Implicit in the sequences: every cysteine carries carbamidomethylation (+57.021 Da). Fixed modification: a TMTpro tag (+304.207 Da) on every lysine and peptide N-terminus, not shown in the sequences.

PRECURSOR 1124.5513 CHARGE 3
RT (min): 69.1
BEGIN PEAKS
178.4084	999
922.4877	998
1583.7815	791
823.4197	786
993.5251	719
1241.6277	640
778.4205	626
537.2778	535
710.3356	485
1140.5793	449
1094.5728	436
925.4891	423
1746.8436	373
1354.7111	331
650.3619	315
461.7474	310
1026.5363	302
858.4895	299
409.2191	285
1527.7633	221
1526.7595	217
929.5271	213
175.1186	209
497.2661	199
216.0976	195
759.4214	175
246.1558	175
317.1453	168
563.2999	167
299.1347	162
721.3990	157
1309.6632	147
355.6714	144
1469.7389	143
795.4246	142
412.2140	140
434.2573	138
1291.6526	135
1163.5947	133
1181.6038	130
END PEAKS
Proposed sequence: EEM(ox)IVATSQTSQYGGDLTNTFGAIQYAR
Match probability: 99%
Alternatives: none in contention
Precursor mass error: +0.3 ppm
Matched intensity: 87%
Bond coverage: 25 of 27
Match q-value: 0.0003
Source protein: Integrin alpha-2 (ITGA2, P17301)
Location: 233-260
Measured neutral mass: 3370.632 Da
Fragment matches:
BEGIN PEAKS
178.4084	999 <?>
922.4877	998 <b5>
1583.7815	791 <y15>
823.4197	786 <b4>
993.5251	719 <b6>
1241.6277	640 <y11>
778.4205	626 <y7>
537.2778	535 <y4>
710.3356	485 <b3>
1140.5793	449 <y10>
1094.5728	436 <b7>
925.4891	423 <y8>
1746.8436	373 <y16>
1354.7111	331 <y12>
650.3619	315 <y5>
461.7474	310 <?>
1026.5363	302 <y9>
858.4895	299 <b5-CH4SO>
409.2191	285 <y3>
1527.7633	221 <y14 M+1>
1526.7595	217 <y14>
929.5271	213 <b6-CH4SO>
175.1186	209 <y1>
497.2661	199 <?>
216.0976	195 <int SQ>
759.4214	175 <b4-CH4SO>
246.1558	175 <y2>
317.1453	168 <int TSQ>
563.2999	167 <b2>
299.1347	162 <int TSQ-H2O>
721.3990	157 <y6>
1309.6632	147 <b9>
355.6714	144 <?>
1469.7389	143 <y13>
795.4246	142 <a4>
412.2140	140 <?>
434.2573	138 <b1>
1291.6526	135 <b9-H2O>
1163.5947	133 <b8-H2O>
1181.6038	130 <b8>
END PEAKS

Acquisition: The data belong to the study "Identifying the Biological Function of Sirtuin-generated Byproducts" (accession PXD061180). The material is from Homo sapiens. The sample: strain: HCT116; material: cell lysate; extract: soluble fraction after 48-58 °C heat gradient; multiplexed treatments: water control, O-acetyl-ADP-ribose, ADP-ribose, nicotinamide, NAD, AMP (1 mM each). The enzyme used for digestion was trypsin. MS instrument: Orbitrap Fusion Lumos | fragmentation: HCD.